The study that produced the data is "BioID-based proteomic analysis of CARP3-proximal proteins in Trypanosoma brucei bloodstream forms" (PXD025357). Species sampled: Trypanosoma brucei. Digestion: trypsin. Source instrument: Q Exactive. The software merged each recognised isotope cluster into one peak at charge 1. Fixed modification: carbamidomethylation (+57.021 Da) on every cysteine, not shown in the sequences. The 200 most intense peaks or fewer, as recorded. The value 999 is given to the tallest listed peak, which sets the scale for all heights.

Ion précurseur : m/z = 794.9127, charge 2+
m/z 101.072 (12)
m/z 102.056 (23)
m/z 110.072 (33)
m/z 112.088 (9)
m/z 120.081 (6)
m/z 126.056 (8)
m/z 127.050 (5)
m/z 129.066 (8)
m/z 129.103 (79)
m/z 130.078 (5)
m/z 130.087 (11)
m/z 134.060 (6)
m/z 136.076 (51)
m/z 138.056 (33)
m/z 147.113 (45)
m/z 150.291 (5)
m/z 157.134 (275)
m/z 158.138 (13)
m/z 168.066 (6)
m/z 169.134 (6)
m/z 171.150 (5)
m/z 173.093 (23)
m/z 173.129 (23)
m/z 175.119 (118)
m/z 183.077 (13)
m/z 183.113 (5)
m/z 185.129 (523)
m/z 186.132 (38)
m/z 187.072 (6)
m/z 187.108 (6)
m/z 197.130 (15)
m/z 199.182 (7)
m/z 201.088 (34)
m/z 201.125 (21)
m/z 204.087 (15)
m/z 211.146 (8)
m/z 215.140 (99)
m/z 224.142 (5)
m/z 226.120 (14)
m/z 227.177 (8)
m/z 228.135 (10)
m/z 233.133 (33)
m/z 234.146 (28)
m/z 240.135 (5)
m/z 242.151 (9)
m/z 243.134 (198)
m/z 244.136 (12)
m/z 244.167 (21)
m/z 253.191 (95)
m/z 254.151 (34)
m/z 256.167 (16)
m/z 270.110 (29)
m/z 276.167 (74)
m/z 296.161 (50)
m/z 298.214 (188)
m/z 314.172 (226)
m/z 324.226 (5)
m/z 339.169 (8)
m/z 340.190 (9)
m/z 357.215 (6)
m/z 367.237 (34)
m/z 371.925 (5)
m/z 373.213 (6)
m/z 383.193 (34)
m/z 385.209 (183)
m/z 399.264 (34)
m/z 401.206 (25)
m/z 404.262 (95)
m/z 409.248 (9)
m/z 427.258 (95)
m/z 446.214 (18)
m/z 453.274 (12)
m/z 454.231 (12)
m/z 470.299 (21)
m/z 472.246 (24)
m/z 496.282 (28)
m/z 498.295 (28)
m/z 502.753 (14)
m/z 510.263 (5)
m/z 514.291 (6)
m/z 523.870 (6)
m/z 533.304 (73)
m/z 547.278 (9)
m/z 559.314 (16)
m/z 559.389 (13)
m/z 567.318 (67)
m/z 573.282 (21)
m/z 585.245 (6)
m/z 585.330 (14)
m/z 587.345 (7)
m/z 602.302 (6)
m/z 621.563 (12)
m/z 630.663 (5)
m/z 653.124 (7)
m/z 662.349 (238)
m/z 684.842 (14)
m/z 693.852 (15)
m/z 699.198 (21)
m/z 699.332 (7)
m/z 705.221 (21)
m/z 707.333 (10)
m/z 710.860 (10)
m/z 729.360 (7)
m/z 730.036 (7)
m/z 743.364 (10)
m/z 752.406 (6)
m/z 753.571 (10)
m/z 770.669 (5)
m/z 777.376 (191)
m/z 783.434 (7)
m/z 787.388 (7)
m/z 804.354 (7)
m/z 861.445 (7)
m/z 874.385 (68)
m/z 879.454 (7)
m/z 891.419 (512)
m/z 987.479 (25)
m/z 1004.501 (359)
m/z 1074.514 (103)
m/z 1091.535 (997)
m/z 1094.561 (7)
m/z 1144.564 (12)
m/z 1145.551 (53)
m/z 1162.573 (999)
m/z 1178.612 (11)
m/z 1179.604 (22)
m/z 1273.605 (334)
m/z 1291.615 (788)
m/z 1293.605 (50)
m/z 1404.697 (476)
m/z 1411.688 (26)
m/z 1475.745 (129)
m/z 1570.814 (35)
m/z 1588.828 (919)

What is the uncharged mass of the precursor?
It comes to 1587.811 Da, via (m/z − 1.00728) × 2.

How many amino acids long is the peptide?
Its length is 14 residues.

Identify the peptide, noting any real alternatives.
LAIEASLNDEEKTR (prob. 99%)

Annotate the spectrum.
mz,ion
1162.573,y10
1091.535,y9
1588.828,prec
1291.615,y11
185.129,b2
891.419,y7
1404.697,y12
1004.501,y8
1273.605,y11-H2O
157.134,a2
662.349,y5
314.172,int. AIE
243.134,int. IE
777.376,y6
298.214,b3
385.209,int. AIEA
1475.745,y13
175.119,y1
1074.514,y9-NH3
215.140,int. IE-CO
404.262,y3
427.258,b4
276.167,y2
533.304,y4
874.385,y7-NH3
567.318,b6-H2O
1145.551,y10-NH3
296.161,int. AIE-H2O
186.132,b2 isotope
201.088,int. EA
399.264,a4
498.295,b5
401.206,int. IEAS
987.479,y8-NH3
173.093,int. EA-CO
102.056,immonium E
173.129,int. SL-CO
470.299,a5
573.282,y10-NH3^2+
201.125,int. SL
446.214,y7^2+
693.852,y12-H2O^2+
585.330,b6
502.753,y8^2+
183.077,int. EA-H2O
158.138,a2 isotope
244.136,int. IE isotope
1144.564,y10-H2O
228.135,int. LN
409.248,b4-H2O
112.088,immonium R-NH3
729.360,y13-H2O^2+
183.113,int. SL-H2O